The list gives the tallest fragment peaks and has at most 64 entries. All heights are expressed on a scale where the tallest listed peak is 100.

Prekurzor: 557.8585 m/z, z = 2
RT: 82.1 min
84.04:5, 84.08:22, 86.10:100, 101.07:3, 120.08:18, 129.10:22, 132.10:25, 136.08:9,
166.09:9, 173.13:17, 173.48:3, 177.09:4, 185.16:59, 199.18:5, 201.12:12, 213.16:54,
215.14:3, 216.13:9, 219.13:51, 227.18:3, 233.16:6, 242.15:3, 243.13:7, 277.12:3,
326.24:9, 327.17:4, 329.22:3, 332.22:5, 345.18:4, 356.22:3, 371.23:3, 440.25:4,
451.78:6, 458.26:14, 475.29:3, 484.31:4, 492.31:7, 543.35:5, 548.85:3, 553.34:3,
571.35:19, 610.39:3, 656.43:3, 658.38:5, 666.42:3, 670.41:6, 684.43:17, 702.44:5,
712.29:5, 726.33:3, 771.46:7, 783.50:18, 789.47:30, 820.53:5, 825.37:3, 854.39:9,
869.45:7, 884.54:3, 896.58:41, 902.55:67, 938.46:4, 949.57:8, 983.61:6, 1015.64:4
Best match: VLISKELISL [firm, 99%]
Formula: C52H95N11O15
Monoisotopic mass: 1113.7009 Da
Precursor mass error: +1.4 ppm
Cleavages seen: 8 of 9
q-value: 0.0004
Species: Homo sapiens
Observed mass: 1113.702 Da
Matched peaks: 84.04 -> immonium E-H2O, 84.08 -> immonium K-NH3, 86.10 -> immonium L/I, 132.10 -> y1, 185.16 -> a2, 199.18 -> int(LI-CO), 201.12 -> y2-H2O, 213.16 -> b2, 215.14 -> int(EL-CO), 216.13 -> int(SK), 219.13 -> y2, 227.18 -> int(LI), 243.13 -> int(EL), 326.24 -> b3, 327.17 -> int(SKE-H2O), 329.22 -> int(ISK), 332.22 -> y3, 345.18 -> int(SKE), 356.22 -> int(ELI), 371.23 -> int(KEL), 451.78 -> y8²⁺, 458.26 -> int(ISKE), 484.31 -> int(KELI), 492.31 -> b9²⁺, 548.85 -> p-H2O²⁺, 670.41 -> b6, 684.43 -> y6-H2O, 702.44 -> y6, 771.46 -> y7-H2O, 783.50 -> b7, 789.47 -> y7, 884.54 -> y8-H2O, 896.58 -> b8, 902.55 -> y8, 983.61 -> b9, 1015.64 -> y9

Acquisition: Sampled organism(s): Homo sapiens. The peptides under study were measured in the absence of a protease digestion step. Spectra were recorded on Orbitrap Fusion using HCD fragmentation.